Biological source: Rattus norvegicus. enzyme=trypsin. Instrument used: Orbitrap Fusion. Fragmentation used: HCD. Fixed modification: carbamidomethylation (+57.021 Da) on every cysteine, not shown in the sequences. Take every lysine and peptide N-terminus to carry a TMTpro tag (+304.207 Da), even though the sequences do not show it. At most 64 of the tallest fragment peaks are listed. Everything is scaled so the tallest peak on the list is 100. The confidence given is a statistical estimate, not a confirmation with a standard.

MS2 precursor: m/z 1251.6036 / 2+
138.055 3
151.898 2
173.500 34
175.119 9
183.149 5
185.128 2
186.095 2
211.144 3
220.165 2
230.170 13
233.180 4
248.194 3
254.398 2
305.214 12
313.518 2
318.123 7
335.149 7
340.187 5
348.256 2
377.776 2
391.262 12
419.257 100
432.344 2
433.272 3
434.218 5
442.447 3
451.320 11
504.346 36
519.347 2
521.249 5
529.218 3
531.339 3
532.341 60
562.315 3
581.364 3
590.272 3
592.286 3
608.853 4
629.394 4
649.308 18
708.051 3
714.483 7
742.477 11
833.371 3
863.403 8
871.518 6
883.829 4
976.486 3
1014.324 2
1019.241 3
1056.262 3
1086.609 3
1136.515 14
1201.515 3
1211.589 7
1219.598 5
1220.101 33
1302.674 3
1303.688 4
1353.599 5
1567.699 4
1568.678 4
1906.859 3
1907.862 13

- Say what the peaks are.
  175.119 (y1), 183.149 (internal LP-CO), 211.144 (internal LP), 305.214 (cleaved tag), 318.123 (y2-NH3), 335.149 (y2), 340.187 (internal PIE), 391.262 (a1), 419.257 (b1), 434.218 (y3), 504.346 (a2), 521.249 (y4), 532.341 (b2), 592.286 (y5), 629.394 (b3), 714.483 (a4), 742.477 (b4), 863.403 (y8-CH4SO), 871.518 (b5), 976.486 (y9-CH4SO), 1086.609 (b7), 1136.515 (y10-CH4SO), 1219.598 (precursor-CH4SO++), 1302.674 (b9), 1303.688 (b9 13C), 1906.859 (y17-CH4SO)

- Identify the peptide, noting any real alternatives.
  1) NLPIENTTDCLSTM[+15.9949]ASVCR (confidence 99%)